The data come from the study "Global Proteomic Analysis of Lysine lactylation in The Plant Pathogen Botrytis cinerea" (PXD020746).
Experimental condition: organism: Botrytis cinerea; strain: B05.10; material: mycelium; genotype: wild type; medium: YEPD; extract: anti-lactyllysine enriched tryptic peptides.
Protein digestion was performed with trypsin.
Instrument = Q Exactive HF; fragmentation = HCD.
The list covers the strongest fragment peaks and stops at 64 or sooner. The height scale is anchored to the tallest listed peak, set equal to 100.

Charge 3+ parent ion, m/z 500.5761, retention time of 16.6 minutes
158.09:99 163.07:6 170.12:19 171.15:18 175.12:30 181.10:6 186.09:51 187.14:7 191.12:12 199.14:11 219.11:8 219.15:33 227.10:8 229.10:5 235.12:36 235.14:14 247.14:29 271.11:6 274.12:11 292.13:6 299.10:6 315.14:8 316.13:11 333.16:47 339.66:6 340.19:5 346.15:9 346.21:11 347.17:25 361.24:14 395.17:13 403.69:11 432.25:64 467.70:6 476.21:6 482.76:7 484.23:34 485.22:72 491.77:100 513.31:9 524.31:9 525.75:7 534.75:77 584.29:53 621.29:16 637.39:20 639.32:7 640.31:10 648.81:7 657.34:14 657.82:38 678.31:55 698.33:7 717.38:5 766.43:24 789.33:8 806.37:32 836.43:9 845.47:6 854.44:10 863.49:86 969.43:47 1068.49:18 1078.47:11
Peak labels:
* 158.09 = a(2)
* 171.15 = internal VV-28
* 175.12 = y(1)
* 186.09 = b(2)
* 191.12 = internal AF-28
* 199.14 = internal VV
* 219.11 = internal AF
* 219.15 = internal FV-28
* 247.14 = internal FV
* 292.13 = internal YQ
* 315.14 = b(3)-18
* 316.13 = b(3)-17
* 333.16 = b(3)
* 339.66 = y(6)^2
* 346.21 = internal FVV
* 347.17 = y(3)
* 395.17 = y(7)-17^2
* 403.69 = y(7)^2
* 476.21 = y(8)-18^2
* 484.23 = y(4)
* 485.22 = y(8)^2
* 525.75 = y(9)-18^2
* 534.75 = y(9)^2
* 584.29 = y(10)^2
* 621.29 = y(5)
* 648.81 = y(11)-18^2
* 657.82 = y(11)^2
* 678.31 = y(6)
* 789.33 = y(7)-17
* 806.37 = y(7)
* 969.43 = y(8)
* 1068.49 = y(9)
Proposed peptides:
1. NAFVVYQGHHGDR (very high, 99%)
Modifications: none | Monoisotopic mass: 1498.7066 Da | Precursor mass error: -0.1 ppm | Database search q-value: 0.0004 | Observed mass: 1498.706 Da